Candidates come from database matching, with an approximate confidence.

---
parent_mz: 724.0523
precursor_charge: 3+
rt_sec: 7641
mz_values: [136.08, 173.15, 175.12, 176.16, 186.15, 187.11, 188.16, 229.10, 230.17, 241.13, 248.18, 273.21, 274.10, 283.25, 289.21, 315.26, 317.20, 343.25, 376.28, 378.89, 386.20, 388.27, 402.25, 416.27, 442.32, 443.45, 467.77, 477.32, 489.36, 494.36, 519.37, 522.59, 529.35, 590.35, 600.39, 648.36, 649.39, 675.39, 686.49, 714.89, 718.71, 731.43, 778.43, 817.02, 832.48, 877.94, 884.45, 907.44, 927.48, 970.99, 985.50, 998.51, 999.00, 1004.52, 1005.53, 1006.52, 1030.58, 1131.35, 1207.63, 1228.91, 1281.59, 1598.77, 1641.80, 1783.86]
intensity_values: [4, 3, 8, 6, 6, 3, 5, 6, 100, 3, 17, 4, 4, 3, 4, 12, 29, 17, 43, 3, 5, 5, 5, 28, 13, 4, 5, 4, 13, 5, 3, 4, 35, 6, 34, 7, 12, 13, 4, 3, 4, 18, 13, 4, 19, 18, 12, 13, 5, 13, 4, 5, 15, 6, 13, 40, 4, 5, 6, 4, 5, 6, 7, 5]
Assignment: (+229.16)-SVLAMTMSGEREC(+57.02)LK(+229.16) (confidence 99%)
PTMs: a TMT 6/10/11-plex tag on the N-terminus, carbamidomethylation on C13 and a TMT 6/10/11-plex tag on K15
Molecular formula: C85[13C]8H162N22[15N]2O28S3
Calculated mass: 2169.1362 Da
Precursor mass error: -0.5 ppm
Bond coverage: 12 of 14
Organism: Homo sapiens
Peptide ends: one end was not made by the enzyme
Order taken from the database: S8-E10
Fragment assignments: y1 376.28 | y2 489.36 | y3 649.39 | y4 778.43 | y5++ 467.77 | y8 1207.63 | y12 1641.80 | y13++ 877.94 | y14++ 927.48 | b1 317.20 | b2 416.27 | b3 529.35 | b4 600.39 | b5 731.43 | b6 832.48 | a1 289.21 | a2 388.27 | int(SGE) 274.10 | tag ion 230.17

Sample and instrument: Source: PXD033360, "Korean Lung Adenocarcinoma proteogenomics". The sample originates from Homo sapiens. Recorded for this sample: material: lung tissue; clinical group: never-smoker lung adenocarcinoma without EGFR or ALK alteration; extract: tryptic peptides, high-pH reversed-phase fraction, global proteome; fraction: 12. Protease: trypsin. Mass spectrometer: Q Exactive. Fragmentation method: HCD.